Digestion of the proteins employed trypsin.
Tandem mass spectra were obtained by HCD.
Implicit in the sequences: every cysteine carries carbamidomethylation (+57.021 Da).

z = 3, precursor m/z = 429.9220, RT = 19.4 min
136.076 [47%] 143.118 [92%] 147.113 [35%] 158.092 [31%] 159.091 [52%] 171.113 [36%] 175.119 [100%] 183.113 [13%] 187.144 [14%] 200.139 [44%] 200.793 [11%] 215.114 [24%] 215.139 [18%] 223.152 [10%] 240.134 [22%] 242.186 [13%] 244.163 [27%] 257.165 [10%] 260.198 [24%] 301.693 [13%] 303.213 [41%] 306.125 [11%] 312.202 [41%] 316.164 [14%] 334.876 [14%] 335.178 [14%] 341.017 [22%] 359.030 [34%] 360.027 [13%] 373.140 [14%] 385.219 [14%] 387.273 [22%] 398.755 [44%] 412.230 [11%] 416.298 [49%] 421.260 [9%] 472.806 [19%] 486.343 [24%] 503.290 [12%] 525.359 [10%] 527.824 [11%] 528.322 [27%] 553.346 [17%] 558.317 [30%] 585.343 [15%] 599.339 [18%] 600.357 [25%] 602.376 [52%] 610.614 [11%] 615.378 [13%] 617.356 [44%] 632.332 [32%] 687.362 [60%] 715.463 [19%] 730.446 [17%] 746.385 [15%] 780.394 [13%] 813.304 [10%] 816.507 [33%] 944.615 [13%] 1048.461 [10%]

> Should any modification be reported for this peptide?
No, none.

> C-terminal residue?
That is arginine (R).

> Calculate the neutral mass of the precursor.
It comes to 1286.744 Da, via (m/z − 1.00728) × 3.

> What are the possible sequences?
TNQKTLWIKR [very strong]

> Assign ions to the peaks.
  175.119 y(1)
  159.091 immonium W
  602.376 y(4)
  416.298 y(3)
  200.139 y(3)-NH3++
  303.213 y(2)
  816.507 y(6)
  158.092 y(1)-NH3
  528.322 y(8)-NH3++
  472.806 y(7)++
  715.463 y(5)
  585.343 y(4)-NH3
  316.164 a(3)
  335.178 b(6)-NH3++
  944.615 y(7)
  301.693 y(4)++
  527.824 y(8)-H2O++

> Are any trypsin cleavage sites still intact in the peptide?
2; cleavage was missed after K4 and K9.

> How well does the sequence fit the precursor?
-1.3 ppm, based on a calculated m/z of 429.9226.

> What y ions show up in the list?
y1, y2, y3, y4, y5, y6 and y7.

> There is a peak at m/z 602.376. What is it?
The m/z 602.376 peak is y(4), meaning the last 4 residues (WIKR), charge 1+.